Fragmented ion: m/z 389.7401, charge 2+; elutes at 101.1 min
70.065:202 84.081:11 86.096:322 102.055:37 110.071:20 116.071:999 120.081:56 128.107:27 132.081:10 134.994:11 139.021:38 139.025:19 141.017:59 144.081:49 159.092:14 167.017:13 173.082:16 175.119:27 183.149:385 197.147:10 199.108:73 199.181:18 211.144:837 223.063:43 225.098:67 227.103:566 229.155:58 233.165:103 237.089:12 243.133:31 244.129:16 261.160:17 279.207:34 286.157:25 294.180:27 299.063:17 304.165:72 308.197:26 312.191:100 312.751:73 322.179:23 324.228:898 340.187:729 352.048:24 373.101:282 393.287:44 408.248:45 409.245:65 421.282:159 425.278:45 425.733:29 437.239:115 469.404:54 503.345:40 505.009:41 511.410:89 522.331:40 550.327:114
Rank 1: LPPELIP, 45%; alternatively LPPELLP, 45%
Fragment ions (top candidate): 70.065 is P immonium, 86.096 is L/I immonium, 102.055 is E immonium, 116.071 is y1, 183.149 is a2, 199.108 is int PE-CO, 211.144 is b2, 227.103 is int PE, 229.155 is y2, 243.133 is int EL, 308.197 is b3, 322.179 is int PEL-H2O, 324.228 is y3-H2O, 340.187 is int PEL, 409.245 is a4, 437.239 is b4, 522.331 is a5, 550.327 is b5

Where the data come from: Organism(s): Mus musculus. Recorded for this sample: strain: CBB6F1; material: mandible (dentary); genotype: wild type; treatment: post-mortem at 21 °C; time: 24 h post-mortem. Proteins were proteolysed with trypsin. Measurements were performed with Q Exactive as the instrument.